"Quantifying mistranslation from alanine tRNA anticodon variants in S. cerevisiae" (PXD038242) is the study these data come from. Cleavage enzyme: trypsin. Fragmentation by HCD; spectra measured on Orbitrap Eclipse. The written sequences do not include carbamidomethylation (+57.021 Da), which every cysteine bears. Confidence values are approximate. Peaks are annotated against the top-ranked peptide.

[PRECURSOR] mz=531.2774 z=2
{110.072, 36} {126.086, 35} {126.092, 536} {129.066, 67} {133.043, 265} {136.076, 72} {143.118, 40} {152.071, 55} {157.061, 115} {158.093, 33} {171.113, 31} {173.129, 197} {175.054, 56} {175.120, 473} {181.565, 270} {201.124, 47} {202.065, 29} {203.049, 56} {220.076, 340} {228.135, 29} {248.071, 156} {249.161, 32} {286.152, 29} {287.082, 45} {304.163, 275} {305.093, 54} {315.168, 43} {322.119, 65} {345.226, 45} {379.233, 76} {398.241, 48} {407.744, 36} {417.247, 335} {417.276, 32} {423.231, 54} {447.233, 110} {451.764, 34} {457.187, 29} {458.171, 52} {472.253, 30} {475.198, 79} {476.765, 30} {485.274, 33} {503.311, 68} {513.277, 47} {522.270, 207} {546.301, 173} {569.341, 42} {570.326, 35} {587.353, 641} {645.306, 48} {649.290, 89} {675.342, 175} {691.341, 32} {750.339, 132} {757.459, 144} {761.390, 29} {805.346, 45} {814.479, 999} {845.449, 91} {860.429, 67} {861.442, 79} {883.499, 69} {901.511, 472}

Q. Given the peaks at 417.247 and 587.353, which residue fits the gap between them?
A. The gap is 170.106, which matches lysine (K) with acetylation, residue mass 170.106.

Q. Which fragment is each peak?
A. 175.120 (y1 +R) | 304.163 (y2 +E) | 417.247 (y3 +L) | 587.353 (y4 +K[Acetyl]) | 757.459 (y5 +K[Acetyl]) | 379.233 (y5(2+)) | 814.479 (y6 +G) | 407.744 (y6(2+)) | 901.511 (y7 +S) | 248.071 (b2 +CS) | 305.093 (b3 +G) | 475.198 (b4 +K[Acetyl]) | 645.306 (b5 +K[Acetyl]) | 158.093 (y1-NH3) | 286.152 (y2-H2O) | 569.341 (y4-H2O) | 570.326 (y4-NH3) | 883.499 (y7-H2O) | 287.082 (b3-H2O) | 457.187 (b4-H2O) | 458.171 (b4-NH3) | 133.043 (a1) | 220.076 (a2) | 522.270 (prec-H2O(2+)) | 228.135 (int(GK[Acetyl])) | 315.168 (int(SGK[Acetyl])) | 398.241 (int(GK[Acetyl]K[Acetyl])) | 485.274 (int(SGK[Acetyl]K[Acetyl])) | 126.092 (K(ac)-NH3 immonium) | 143.118 (K(ac) immonium)

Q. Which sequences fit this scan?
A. CSGK[Acetyl]K[Acetyl]LER (high, 90%)

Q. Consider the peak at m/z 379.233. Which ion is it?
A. m/z 379.233 represents y5(2+), namely the last 5 residues (KKLER), charge 2+.

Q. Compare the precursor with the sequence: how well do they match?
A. Error in ppm: +6.3 (calculated m/z 531.2740).

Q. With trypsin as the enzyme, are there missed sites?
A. Missed sites: 0.

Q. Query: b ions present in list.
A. b2, b3, b4 and b5.